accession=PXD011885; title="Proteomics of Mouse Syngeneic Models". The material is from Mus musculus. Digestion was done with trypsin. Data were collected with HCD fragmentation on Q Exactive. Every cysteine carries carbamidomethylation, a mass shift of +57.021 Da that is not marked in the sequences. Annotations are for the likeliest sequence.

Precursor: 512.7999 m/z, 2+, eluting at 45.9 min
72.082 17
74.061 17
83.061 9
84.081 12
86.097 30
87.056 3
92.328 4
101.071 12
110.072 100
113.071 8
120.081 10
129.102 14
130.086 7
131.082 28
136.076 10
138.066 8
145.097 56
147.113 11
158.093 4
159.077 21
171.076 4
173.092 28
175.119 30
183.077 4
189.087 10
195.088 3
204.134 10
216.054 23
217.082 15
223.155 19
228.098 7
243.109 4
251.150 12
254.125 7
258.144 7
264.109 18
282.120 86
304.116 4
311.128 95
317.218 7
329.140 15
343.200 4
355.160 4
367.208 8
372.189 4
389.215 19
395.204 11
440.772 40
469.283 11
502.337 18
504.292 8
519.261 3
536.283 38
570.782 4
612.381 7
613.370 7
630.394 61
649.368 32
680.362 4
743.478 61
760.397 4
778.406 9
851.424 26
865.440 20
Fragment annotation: 175.119 is y1 +R, 502.337 is y4 +TLL, 630.394 is y5 +Q, 743.478 is y6 +I, 440.772 is y7++ +H, 469.283 is y8++ +G, 282.120 is b3 +SGH, 395.204 is b4 +I, 158.093 is y1-NH3, 612.381 is y5-H2O, 613.370 is y5-NH3, 264.109 is b3-H2O, 254.125 is a3, 367.208 is a4, 195.088 is internal GH, 223.155 is internal HI-CO, 251.150 is internal HI, 343.200 is internal IQT, 74.061 is imm. T, 86.097 is imm. L/I, 101.071 is imm. Q, 110.072 is imm. H
Likeliest peptide: SGHIQTLLR - 99%
Modifications: none; Calculated mass: 1023.5825 Da; Matched intensity: 47%; Bonds covered: 6 of 8; Protein match: Transmembrane emp24 domain-containing protein 5 (Tmed5, Q9CXE7); Residues: 170-178; Species: Mus musculus; Observed mass: 1023.585 Da; Residues whose order the peaks leave open: T6-L8